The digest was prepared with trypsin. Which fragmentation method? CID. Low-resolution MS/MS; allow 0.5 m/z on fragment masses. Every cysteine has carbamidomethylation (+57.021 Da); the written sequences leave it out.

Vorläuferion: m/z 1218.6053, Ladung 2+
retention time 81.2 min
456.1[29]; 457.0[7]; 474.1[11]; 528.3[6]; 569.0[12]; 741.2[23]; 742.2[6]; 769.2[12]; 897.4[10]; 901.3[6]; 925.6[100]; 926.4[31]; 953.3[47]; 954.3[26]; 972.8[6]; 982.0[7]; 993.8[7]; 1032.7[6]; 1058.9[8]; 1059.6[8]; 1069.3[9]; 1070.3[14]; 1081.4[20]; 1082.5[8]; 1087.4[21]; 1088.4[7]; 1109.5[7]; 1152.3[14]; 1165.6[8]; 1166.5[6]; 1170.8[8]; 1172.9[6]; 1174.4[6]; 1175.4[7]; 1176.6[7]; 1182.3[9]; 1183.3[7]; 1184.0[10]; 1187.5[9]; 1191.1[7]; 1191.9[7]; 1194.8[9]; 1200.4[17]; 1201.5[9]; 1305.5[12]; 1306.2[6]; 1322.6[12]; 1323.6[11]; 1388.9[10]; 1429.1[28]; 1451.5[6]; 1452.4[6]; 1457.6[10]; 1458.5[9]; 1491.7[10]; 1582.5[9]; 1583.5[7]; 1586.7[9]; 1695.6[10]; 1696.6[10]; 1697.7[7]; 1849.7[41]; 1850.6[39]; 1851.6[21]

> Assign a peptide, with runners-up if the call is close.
{"[-17.0265]-QFNTIPGLMEGLAKPDYATCVK": 0.99}

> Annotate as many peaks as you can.
b4-H2O 456.1; b4 474.1; b5-H2O 569.0; y6 or b7 741.2; y17^2 925.6; y8 953.3; y8 iso1 954.3; y18-H2O^2 972.8; y18^2 982.0; y9 1081.4; y9 iso1 1082.5; y10 1152.3; y12-NH3 1305.5; y12 1322.6; y12 iso1 1323.6; y13 1451.5; y13 iso1 1452.4; y15 or b16 1695.6; y17 1849.7; y17 iso1 1850.6